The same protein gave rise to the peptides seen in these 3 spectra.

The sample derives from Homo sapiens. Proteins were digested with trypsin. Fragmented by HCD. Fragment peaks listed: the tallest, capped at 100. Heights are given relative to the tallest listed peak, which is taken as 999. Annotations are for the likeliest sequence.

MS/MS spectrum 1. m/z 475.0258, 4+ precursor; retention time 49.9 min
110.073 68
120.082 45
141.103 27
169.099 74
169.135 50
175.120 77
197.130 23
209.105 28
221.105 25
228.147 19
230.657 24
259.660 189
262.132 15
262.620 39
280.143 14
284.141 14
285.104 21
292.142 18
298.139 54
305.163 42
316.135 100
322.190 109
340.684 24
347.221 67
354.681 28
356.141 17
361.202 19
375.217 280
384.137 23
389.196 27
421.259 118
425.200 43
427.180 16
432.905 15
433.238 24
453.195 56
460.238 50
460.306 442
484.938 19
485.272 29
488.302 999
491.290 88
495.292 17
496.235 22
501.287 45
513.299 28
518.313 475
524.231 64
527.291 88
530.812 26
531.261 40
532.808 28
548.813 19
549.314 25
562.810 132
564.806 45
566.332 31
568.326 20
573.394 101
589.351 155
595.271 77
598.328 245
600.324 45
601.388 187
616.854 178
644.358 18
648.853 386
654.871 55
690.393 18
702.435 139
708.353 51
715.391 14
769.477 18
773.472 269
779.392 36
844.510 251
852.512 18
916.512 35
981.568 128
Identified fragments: y1 = 175.120 | y2 = 322.190 | y3 = 421.259 | y4 = 518.313 | y4 2+ = 259.660 | y5 = 589.351 | y6 = 702.435 | y7 = 773.472 | y8 = 844.510 | y9 = 981.568 | y9 2+ = 491.290 | y10 2+ = 564.806 | y11 2+ = 600.324 | y12 2+ = 648.853 | y12 3+ = 432.905 | b2 = 228.147 | b3 = 375.217 | b4 = 488.302 | b5 = 601.388 | b7 = 769.477 | b8 = 916.512 | b9 2+ = 527.291 | b10 2+ = 562.810 | b11 2+ = 598.328 | b12 2+ = 654.871 | b13 2+ = 690.393 | y2-NH3 = 305.163 | y4-NH3 = 501.287 | y10-CH4SO 2+ = 532.808 | y11-CH4SO 2+ = 568.326 | y12-CH4SO 2+ = 616.854 | b8-CH4SO = 852.512 | a3 = 347.221 | a4 = 460.306 | a5 = 573.394 | int. PA-CO = 141.103 | int. PA = 169.099 | int. PV-CO = 169.135 | int. PV = 197.130 | int. HA = 209.105 | int. HAA = 280.143 | int. M[Oxidation]H = 285.104 | int. PAM[Oxidation] = 316.135 | int. AM[Oxidation]H = 356.141 | int. AM[Oxidation]HA = 427.180 | int. PAM[Oxidation]H = 453.195 | int. PAM[Oxidation]HA = 524.231 | int. PAM[Oxidation]HAA = 595.271 | immonium H = 110.073 | immonium F = 120.082
Possible sequences:
- RAFILPAM[Oxidation]HAALAPVFR - confident

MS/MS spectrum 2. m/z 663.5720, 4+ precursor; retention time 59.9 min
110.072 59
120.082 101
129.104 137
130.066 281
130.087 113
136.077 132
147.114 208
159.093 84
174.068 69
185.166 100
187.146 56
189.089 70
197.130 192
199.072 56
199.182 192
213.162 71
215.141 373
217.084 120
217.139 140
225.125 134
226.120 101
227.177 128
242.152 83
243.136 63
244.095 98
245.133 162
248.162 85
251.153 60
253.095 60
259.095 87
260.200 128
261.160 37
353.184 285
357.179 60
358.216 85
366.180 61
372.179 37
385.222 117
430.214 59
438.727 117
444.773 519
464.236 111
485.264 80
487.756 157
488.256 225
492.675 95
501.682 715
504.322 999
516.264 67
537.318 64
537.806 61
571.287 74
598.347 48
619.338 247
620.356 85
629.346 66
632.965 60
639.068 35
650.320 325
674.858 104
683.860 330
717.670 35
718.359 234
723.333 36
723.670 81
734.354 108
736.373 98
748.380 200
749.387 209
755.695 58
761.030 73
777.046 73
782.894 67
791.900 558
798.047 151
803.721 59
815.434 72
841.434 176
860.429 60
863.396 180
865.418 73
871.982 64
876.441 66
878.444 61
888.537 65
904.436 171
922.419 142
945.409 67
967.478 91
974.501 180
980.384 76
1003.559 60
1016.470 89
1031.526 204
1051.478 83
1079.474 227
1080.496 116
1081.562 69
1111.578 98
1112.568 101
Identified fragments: y1 = 147.114 | y2 = 260.200 | y4 = 504.322 | y7 = 888.537 | y7 2+ = 444.773 | y8 = 1003.559 | y9 2+ = 537.806 | y10 2+ = 619.338 | y11 2+ = 683.860 | y12 2+ = 748.380 | y13 2+ = 791.900 | y14 2+ = 865.418 | y17 3+ = 723.333 | y18 3+ = 761.030 | y19 3+ = 803.721 | b2 = 243.136 | b6 = 736.373 | y1-H2O = 129.104 | y1-NH3 = 130.087 | y11-H2O 2+ = 674.858 | y13-H2O 2+ = 782.894 | b2-H2O = 225.125 | b3-H2O = 353.184 | b6-H2O = 718.359 | b7-H2O = 904.436 | b8-H2O = 1051.478 | a2 = 215.141 | int. SE-CO = 189.089 | int. SE-H2O = 199.072 | int. SE = 217.084 | int. LQ = 242.152 | int. PF = 245.133 | int. LH = 251.153 | int. HD = 253.095 | int. EE = 259.095 | int. FL = 261.160 | int. PFL = 358.216 | int. LHD = 366.180 | int. DLR = 385.222 | int. RDPF = 516.264 | immonium H = 110.072 | immonium F = 120.082 | immonium Y = 136.077 | immonium W = 159.093 | y17 3+ 13C = 723.670
Possible sequences:
- ELQLHDWM[Oxidation]SEEYADLRDPFLK - confident

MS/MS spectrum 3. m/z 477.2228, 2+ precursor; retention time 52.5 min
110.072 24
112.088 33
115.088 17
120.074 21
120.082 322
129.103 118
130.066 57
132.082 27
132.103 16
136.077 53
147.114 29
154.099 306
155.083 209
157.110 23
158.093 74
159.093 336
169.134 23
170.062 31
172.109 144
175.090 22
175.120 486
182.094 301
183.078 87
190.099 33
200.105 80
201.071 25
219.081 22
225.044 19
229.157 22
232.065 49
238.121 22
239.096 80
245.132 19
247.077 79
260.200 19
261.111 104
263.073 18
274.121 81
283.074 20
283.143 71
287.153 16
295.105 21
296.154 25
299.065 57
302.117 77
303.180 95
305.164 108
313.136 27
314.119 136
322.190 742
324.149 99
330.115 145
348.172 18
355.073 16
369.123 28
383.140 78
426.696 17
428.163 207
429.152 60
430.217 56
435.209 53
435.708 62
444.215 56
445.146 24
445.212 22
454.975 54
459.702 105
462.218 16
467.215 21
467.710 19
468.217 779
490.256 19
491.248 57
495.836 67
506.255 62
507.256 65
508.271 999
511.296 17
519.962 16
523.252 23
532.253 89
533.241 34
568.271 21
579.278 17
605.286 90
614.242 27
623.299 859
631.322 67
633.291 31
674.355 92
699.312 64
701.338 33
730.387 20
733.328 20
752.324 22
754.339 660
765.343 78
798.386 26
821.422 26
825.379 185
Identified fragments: y1 = 175.120 | y2 = 322.190 | y3 = 508.271 | y4 = 623.299 | y5 = 754.339 | y6 = 825.379 | b2 = 200.105 | y1-H2O = 157.110 | y1-NH3 = 158.093 | y2-NH3 = 305.164 | y3-NH3 = 491.248 | y4-H2O = 605.286 | b2-H2O = 182.094 | b2-NH3 = 183.078 | b3-H2O = 313.136 | b3-NH3 = 314.119 | b4-H2O = 428.163 | b4-NH3 = 429.152 | b5-H2O = 614.242 | a2 = 172.109 | parent-H2O 2+ = 468.217 | int. MD-CO = 219.081 | int. MD = 247.077 | int. DW-CO = 274.121 | int. DW = 302.117 | immonium R-NH3 = 112.088 | immonium F = 120.082 | immonium W = 159.093
Possible sequences:
- QAMDWFR - confident

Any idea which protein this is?
Galactoside alpha-(1,2)-fucosyltransferase 1 (FUT1, P19526).

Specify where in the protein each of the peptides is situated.
RAFILPAMHAALAPVFR (109-125), ELQLHDWMSEEYADLRDPFLK (143-163), QAMDWFR (244-250).

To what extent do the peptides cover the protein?
The sequence coverage is 45 of 365 residues, equal to 12%.